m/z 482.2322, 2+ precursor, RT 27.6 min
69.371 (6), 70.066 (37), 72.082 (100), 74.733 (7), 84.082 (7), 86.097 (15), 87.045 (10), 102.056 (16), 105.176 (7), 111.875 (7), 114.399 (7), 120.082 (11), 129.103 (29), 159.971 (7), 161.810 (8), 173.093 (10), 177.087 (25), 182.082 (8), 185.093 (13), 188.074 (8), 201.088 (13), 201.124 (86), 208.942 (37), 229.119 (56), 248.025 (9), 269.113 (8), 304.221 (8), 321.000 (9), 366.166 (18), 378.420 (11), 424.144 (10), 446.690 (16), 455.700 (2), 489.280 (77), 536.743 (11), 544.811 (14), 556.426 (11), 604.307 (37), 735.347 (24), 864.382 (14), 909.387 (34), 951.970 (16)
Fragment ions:
| m/z | ion |
|---|---|
| 489.28 | y5 |
| 604.31 | y6 +D |
| 735.35 | y7 +M |
| 229.12 | b2 +VE |
| 201.12 | a2 |
| 72.08 | V immonium |
| 102.06 | E immonium |
Potential peptides:
- VEMDTRAAA, probability 0.99
Formula: C38H66N12O15S
Precursor error: +0.7 ppm
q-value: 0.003
Protein: Leukocyte immunoglobulin-like receptor subfamily B member 2 (LILRB2, Q8N423)
Location: 544-552
Taxon: Homo sapiens
Measured neutral mass: 962.450 Da

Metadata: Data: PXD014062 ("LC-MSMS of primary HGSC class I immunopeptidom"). The sample originates from Homo sapiens. Sample conditions: material: ovarian tumor tissue; clinical group: high-grade serous ovarian carcinoma; extract: MHC class I immunoprecipitated peptides (W6/32). Was there a digestion step? No, the peptides were measured without protease treatment. Recorded on Q Exactive HF.